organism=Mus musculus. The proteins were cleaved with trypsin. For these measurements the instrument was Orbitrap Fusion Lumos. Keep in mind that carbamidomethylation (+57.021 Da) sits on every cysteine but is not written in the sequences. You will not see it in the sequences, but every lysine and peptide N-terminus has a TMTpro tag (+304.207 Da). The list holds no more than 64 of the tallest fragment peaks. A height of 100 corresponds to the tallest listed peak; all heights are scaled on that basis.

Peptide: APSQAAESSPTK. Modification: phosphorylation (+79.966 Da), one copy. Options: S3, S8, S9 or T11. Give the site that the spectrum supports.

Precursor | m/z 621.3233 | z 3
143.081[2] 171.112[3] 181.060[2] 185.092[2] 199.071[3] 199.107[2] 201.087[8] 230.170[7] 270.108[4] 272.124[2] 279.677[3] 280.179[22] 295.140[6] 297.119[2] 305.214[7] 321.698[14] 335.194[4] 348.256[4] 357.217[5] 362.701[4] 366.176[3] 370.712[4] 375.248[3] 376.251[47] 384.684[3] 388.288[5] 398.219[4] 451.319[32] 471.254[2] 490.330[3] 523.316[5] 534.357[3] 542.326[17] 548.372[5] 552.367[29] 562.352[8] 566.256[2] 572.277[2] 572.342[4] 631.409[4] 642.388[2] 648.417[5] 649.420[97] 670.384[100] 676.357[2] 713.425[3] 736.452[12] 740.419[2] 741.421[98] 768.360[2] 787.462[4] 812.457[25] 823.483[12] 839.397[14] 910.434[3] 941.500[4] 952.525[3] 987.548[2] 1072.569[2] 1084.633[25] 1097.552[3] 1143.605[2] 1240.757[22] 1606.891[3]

For y5 at 823.483, b5 at 839.397 and y6 at 952.525, S3 gives a match and placement on S8 gives none. Ion evidence (y4 at 736.452, y5 at 823.483 and b5 at 839.397) fits S3, not S9. When tested against y2 at 552.367, y3 at 649.420 and b5 at 839.397, the placement at S3 holds and the placement at T11 does not. The peptide is APS[Phospho]QAAESSPTK, with the modification on S3.

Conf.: secure, 99%
Identified fragments:
ion	m/z
y1	451.32
y2	552.37
y3	649.42
y4	736.45
y5	823.48
y6	952.53
b1	376.25
b4	768.36
b5	839.40
b6	910.43
y2-18	534.36
y3-18	631.41
b3-98	542.33
b4-98	670.38
b5-98	741.42
b6-98	812.46
b7-98	941.50
a1	348.26
internal-AA	143.08
internal-PT-28	171.11
internal-SP	185.09
internal-PT	199.11
internal-AE	201.09
internal-AAE	272.12
tag ion	305.21